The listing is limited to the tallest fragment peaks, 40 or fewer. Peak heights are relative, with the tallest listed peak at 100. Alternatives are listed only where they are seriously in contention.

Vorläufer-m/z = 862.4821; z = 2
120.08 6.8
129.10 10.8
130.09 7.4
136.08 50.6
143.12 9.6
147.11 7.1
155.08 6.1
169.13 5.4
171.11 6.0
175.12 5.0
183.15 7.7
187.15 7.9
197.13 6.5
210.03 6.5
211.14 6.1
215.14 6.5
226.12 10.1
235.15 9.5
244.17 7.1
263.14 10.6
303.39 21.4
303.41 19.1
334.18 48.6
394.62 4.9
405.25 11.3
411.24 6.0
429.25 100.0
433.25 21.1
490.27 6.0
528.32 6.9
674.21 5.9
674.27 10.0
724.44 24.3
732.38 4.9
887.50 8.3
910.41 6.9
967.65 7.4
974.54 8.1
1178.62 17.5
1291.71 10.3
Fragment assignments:
- F immonium, 120.08
- y1-H2O, 129.10
- y1-NH3, 130.09
- Y immonium, 136.08
- a2, 143.12
- y1, 147.11
- PV-CO internal, 169.13
- b2, 171.11
- PV internal, 197.13
- PQ internal, 226.12
- YV-CO internal, 235.15
- YV internal, 263.14
- b3, 334.18
- a4, 405.25
- y4-H2O, 411.24
- y4, 429.25
- b4, 433.25
- y5, 528.32
- y7, 724.44
- y8, 887.50
- y9, 974.54
- y11, 1178.62
- y12, 1291.71
Hits:
#1 GIYVIGFSYPVVPQGK - 0.99
Formula: C84H126N18O21
Monoisotopic mass: 1722.9345 Da
Precursor error: +8.8 ppm
Share of listed intensity explained: 74%
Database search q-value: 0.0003
Protein: 2-amino-3-ketobutyrate coenzyme A ligase, mitochondrial (Gcat, Q9VTN9)
Protein positions: 368-383
Species: Drosophila melanogaster
Observed mass: 1722.950 Da

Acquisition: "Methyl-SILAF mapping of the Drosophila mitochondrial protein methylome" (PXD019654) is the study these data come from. Source organism: Drosophila melanogaster. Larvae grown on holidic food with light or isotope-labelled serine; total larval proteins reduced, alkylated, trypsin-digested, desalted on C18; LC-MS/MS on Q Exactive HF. Peptides were produced with trypsin as the protease. Precursor fragmentation: HCD.